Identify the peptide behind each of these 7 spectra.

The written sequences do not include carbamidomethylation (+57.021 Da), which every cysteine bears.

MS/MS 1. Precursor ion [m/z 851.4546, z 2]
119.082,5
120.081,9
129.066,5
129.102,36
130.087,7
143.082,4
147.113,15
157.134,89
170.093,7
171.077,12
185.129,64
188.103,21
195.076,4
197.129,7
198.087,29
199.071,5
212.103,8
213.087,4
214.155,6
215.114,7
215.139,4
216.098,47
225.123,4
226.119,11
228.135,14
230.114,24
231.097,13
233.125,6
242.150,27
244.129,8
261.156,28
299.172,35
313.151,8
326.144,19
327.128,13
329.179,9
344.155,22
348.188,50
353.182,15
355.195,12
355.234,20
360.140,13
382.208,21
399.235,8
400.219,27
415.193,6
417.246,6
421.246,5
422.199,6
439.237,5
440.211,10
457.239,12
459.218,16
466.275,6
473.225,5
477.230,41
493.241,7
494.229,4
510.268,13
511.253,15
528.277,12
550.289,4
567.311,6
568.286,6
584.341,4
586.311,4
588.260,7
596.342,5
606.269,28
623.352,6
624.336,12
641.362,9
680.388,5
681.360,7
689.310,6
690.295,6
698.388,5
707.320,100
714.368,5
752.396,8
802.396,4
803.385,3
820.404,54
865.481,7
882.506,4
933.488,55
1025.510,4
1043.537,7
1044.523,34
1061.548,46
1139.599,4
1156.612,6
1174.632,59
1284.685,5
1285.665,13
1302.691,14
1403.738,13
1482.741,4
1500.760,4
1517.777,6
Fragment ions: 147.113 y1 +K; 261.156 y2 +N; 348.188 y3 +S; 477.230 y4 +E; 606.269 y5 +E; 707.320 y6 +T; 820.404 y7 +I; 933.488 y8 +L; 1061.548 y9 +Q; 1174.632 y10 +L; 1302.691 y11 +Q; 1403.738 y12 +T; 1517.777 y13 +N; 185.129 b2 +AL; 299.172 b3 +N; 400.219 b4 +T; 528.277 b5 +Q; 641.362 b6 +L; 882.506 b8 +QL; 129.102 y1-H2O; 130.087 y1-NH3; 244.129 y2-NH3; 459.218 y4-H2O; 588.260 y5-H2O; 689.310 y6-H2O; 690.295 y6-NH3; 802.396 y7-H2O; 803.385 y7-NH3; 1043.537 y9-H2O; 1044.523 y9-NH3; 1156.612 y10-H2O; 1284.685 y11-H2O; 1285.665 y11-NH3; 1500.760 y13-NH3; 382.208 b4-H2O; 510.268 b5-H2O; 511.253 b5-NH3; 623.352 b6-H2O; 624.336 b6-NH3; 752.396 b7-NH3; 865.481 b8-NH3; 157.134 a2; 188.103 internal NT-CO; 197.129 internal IT-H2O; 198.087 internal NT-H2O; 212.103 internal TQ-H2O; 213.087 internal TE-H2O; 214.155 internal QL-CO; 215.139 internal IT; 216.098 internal NT; 228.135 internal LN; 230.114 internal TQ; 231.097 internal TE; 242.150 internal QL; 326.144 internal NTQ-H2O; 329.179 internal LNT; 344.155 internal NTQ; 355.234 internal LQL; 360.140 internal TEE; 457.239 internal LNTQ; 473.225 internal ITEE
Peptide call: ALNTQLQLITEESNK, probability 99%
Backbone bonds with an ion: 13 of 14 | From protein: Uncharacterized protein LOC118274465 (LOC118274465, A0A9R0DCL4)

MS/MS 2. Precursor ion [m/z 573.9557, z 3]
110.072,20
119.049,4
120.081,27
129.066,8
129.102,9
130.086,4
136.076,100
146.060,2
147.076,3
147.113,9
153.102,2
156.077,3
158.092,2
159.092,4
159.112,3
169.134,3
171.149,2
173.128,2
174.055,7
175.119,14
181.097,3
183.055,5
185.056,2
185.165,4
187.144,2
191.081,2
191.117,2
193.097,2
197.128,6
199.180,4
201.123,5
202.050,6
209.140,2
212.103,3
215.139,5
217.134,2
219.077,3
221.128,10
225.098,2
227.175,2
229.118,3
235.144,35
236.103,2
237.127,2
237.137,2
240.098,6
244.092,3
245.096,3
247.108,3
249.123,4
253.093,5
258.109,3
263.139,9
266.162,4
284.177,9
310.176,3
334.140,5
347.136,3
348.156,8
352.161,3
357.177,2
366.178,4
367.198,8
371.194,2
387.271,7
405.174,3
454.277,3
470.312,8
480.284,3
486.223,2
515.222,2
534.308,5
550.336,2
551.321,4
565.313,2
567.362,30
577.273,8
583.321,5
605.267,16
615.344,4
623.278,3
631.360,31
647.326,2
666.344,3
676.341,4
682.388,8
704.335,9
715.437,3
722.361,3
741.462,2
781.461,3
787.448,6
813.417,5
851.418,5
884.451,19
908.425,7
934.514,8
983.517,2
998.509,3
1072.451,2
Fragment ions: 175.119 y1 +R; 387.271 y3 +LV; 534.308 y4 +M[+15.9949]; 631.360 y5 +P; 998.509 y8 +FGY; 258.109 b2 +EQ; 371.194 b3 +I; 486.223 b4 +D; 623.278 b5 +H; 158.092 y1-NH3; 470.312 y4-CH4SO; 567.362 y5-CH4SO; 787.448 y7-CH4SO; 934.514 y8-CH4SO; 240.098 b2-H2O; 605.267 b5-H2O; 704.335 b6-H2O; 908.425 b8-H2O; 201.123 internal ID-CO; 209.140 internal HV-CO; 225.098 internal DH-CO; 229.118 internal ID; 237.137 internal HV; 245.096 internal PM[+15.9949]; 253.093 internal DH; 352.161 internal DHV; 357.177 internal QID; 366.178 internal IDH; 110.072 Imm-H; 120.081 Imm-F; 136.076 Imm-Y
Peptide call: EQIDHVFGYPM[+15.9949]LVR, probability 99%
Backbone bonds with an ion: 9 of 13

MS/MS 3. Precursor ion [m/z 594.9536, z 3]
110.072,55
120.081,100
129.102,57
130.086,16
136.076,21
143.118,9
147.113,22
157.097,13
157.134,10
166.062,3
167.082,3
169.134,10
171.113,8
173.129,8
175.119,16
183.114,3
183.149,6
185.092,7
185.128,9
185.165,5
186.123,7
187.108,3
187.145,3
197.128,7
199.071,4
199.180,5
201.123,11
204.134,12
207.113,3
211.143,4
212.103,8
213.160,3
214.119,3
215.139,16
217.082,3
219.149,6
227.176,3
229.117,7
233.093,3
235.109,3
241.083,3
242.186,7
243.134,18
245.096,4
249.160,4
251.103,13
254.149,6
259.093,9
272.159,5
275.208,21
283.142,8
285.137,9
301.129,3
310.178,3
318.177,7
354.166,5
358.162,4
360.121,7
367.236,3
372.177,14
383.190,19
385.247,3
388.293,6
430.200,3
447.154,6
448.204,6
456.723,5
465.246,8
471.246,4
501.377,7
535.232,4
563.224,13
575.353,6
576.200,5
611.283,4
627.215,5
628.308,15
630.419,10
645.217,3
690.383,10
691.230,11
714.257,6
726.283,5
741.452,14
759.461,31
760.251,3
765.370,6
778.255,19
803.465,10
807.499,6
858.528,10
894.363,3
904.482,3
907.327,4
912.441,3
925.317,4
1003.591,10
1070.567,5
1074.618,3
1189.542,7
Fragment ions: 147.113 y1 +K; 275.208 y2 +K; 388.293 y3 +I; 501.377 y4 +L; 630.419 y5 +E; 759.461 y6 +E; 858.528 y7 +V; 185.092 b2 +SP; 447.154 b4 +M[+15.9949]D; 778.255 b7 +SED; 925.317 b8 +F; 129.102 y1-H2O; 130.086 y1-NH3; 741.452 y6-H2O; 167.082 b2-H2O; 645.217 b6-H2O; 714.257 b7-CH4SO; 760.251 b7-H2O; 157.097 a2; 354.166 internal EEL-H2O; 358.162 internal VEE; 360.121 internal PM[+15.9949]D; 372.177 internal EEL; 471.246 internal VEEL; 576.200 internal PM[+15.9949]DSE; 120.081 Imm-F
Peptide call: SPM[+15.9949]DSEDFVEELIKK, probability 99%
Backbone bonds with an ion: 10 of 14

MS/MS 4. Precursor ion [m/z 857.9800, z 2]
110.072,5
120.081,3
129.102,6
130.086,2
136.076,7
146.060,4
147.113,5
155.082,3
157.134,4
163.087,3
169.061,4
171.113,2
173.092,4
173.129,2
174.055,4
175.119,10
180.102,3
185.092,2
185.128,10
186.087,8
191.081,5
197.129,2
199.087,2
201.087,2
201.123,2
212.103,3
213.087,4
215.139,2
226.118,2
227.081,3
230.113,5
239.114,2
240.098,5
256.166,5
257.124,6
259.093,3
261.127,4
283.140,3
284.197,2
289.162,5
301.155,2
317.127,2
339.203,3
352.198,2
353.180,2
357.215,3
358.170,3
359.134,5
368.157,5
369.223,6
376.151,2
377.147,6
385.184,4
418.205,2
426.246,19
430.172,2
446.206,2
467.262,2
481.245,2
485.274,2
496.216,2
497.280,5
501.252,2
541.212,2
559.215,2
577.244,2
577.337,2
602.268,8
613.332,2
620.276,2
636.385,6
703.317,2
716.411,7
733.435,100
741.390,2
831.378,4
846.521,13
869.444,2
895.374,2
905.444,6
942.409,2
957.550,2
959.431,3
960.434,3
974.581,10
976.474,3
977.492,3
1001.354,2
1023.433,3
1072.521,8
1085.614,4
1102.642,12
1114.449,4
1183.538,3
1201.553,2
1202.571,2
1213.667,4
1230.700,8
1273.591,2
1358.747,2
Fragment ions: 175.119 y1 +R; 369.223 y3 +PP; 426.246 y4 +G; 636.385 y6 +PI; 733.435 y7 +P; 846.521 y8 +I; 974.581 y9 +Q; 1102.642 y10 +Q; 1230.700 y11 +Q; 1358.747 y12 +Q; 185.128 b2 +AL; 256.166 b3 +A; 357.215 b4 +T; 485.274 b5 +Q; 613.332 b6 +Q; 741.390 b7 +Q; 869.444 b8 +Q; 352.198 y3-NH3; 716.411 y7-NH3; 957.550 y9-NH3; 1085.614 y10-NH3; 1213.667 y11-NH3; 339.203 b4-H2O; 467.262 b5-H2O; 157.134 a2; 155.082 internal GP; 171.113 internal IG; 173.092 internal AT; 212.103 internal TQ-H2O; 230.113 internal TQ; 257.124 internal QQ; 358.170 internal TQQ; 385.184 internal QQQ
Peptide call: ALATQQQQIPPIGPPR, probability 99%
Backbone bonds with an ion: 12 of 15

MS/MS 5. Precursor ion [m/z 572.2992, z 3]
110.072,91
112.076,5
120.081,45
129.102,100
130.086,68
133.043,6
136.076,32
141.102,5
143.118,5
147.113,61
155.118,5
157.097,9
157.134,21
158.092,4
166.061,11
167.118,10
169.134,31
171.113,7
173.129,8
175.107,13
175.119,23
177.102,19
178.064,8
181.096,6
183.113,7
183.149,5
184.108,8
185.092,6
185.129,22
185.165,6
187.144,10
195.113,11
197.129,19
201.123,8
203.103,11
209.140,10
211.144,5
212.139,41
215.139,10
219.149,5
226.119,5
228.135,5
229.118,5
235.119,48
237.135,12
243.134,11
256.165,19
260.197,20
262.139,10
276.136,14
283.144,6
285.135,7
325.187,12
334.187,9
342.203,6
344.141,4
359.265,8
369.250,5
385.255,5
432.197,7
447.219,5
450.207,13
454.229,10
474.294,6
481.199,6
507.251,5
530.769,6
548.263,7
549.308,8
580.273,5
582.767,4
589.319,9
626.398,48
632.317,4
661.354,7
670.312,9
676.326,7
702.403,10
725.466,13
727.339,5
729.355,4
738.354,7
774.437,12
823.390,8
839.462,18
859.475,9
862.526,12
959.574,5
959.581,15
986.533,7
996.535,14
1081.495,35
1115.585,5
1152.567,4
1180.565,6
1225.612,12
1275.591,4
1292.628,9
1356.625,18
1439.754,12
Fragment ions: 147.113 y1 +K; 260.197 y2 +L; 359.265 y3 +V; 474.294 y4 +D; 589.319 y5 +D; 702.403 y6 +L; 839.462 y7 +H; 986.533 y8 +F; 1439.754 y12; 276.136 b2 +KM[+15.9949]; 729.355 b6; 507.251 b8++ +FH; 1356.625 b11 +LDD; 129.102 y1-H2O; 130.086 y1-NH3; 1225.612 y10-H2O; 212.139 b2-CH4SO; 1292.628 b11-CH4SO; 325.187 internal PVQ; 454.229 internal PVQE; 738.354 internal PVQEFH; 110.072 Imm-H; 120.081 Imm-F
Peptide call: KM[+15.9949]PVQEFHLDDVLK, probability 99%
Backbone bonds with an ion: 9 of 13 | From protein: Flap endonuclease 1 (LOC118277548, A0A2H1V8V8)

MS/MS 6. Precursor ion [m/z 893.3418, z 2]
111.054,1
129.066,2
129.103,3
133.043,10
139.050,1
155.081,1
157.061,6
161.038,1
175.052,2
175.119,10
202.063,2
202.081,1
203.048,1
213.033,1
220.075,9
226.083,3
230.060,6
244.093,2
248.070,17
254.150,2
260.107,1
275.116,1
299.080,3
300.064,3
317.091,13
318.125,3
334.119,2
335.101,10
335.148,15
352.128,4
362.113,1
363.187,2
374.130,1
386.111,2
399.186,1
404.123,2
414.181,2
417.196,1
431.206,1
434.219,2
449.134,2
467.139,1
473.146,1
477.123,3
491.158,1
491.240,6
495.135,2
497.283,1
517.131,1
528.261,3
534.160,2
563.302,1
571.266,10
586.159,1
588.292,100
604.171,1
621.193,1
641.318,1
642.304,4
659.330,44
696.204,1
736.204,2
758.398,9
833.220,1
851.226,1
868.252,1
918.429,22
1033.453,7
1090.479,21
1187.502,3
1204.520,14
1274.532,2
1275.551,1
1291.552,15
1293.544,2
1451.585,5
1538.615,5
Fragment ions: 175.119 y1 +R; 335.148 y2 +C; 434.219 y3 +V; 491.240 y4 +G; 588.292 y5 +P; 659.330 y6 +A; 758.398 y7 +V; 918.429 y8 +C; 1033.453 y9 +D; 1090.479 y10 +G; 1204.520 y11 +N; 1291.552 y12 +S; 1451.585 y13 +C; 1538.615 y14 +S; 248.070 b2 +CS; 335.101 b3 +S; 495.135 b4 +C; 696.204 b6 +SN; 868.252 b8 +GD; 318.125 y2-NH3; 417.196 y3-NH3; 571.266 y5-NH3; 642.304 y6-NH3; 1187.502 y11-NH3; 1274.532 y12-NH3; 230.060 b2-H2O; 317.091 b3-H2O; 477.123 b4-H2O; 736.204 b7-NH3; 851.226 b8-NH3; 133.043 a1; 220.075 a2; 467.139 a4; 155.081 internal PG; 202.081 internal SN; 254.150 internal PGV; 260.107 internal CV; 362.113 internal CSN; 374.130 internal SNGD; 414.181 internal PGVC
Peptide call: CSSCSNGDCVAPGVCR, probability 99%
Backbone bonds with an ion: 14 of 15

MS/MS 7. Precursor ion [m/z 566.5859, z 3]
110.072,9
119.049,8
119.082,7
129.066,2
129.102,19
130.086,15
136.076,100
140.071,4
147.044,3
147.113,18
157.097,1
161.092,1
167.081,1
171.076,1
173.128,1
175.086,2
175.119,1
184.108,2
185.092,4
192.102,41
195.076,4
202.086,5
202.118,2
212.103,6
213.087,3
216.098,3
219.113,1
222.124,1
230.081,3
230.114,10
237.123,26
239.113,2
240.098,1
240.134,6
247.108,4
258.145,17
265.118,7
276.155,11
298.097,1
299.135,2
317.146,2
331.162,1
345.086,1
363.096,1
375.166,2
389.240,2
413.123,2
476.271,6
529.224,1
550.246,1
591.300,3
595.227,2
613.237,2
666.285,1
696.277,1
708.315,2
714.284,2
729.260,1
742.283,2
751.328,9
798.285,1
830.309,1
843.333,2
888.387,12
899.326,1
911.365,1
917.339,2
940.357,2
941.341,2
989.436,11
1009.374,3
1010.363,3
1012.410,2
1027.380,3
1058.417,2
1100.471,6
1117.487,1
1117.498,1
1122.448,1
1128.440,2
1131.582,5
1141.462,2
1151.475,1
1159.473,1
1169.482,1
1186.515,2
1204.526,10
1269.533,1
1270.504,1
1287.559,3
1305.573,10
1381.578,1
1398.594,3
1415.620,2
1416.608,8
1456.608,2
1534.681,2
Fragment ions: 147.113 y1 +K; 276.155 y2 +E; 389.240 y3 +I; 476.271 y4 +S; 591.300 y5 +D; 751.328 y6 +C; 888.387 y7 +H; 989.436 y8 +T; 1117.498 y9 +Q; 1204.526 y10 +S; 1305.573 y11 +T; 1534.681 y13 +TQ; 265.118 b2 +YT; 129.102 y1-H2O; 130.086 y1-NH3; 258.145 y2-H2O; 1100.471 y9-NH3; 550.246 y9-H2O++; 1186.515 y10-H2O; 1287.559 y11-H2O; 1415.620 y12-H2O; 1416.608 y12-NH3; 708.315 y12-H2O++; 247.108 b2-H2O; 375.166 b3-H2O; 237.123 a2; 202.118 internal TQ-CO; 212.103 internal TQ-H2O; 216.098 internal SQ; 230.114 internal TQ; 239.113 internal TH; 298.097 internal HC; 299.135 internal QTS-H2O; 317.146 internal QTS; 331.162 internal TQT; 345.086 internal CDS-H2O; 363.096 internal CDS; 413.123 internal HCD; 110.072 Imm-H; 136.076 Imm-Y
Peptide call: YTQTSQTHCDSIEK, probability 99%
Backbone bonds with an ion: 13 of 13

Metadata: The study's record names Spodoptera frugiperda and Trichoplusia ni. Digestion of the proteins employed trypsin. Fragments with a clear isotope pattern were recalculated as singly charged ions.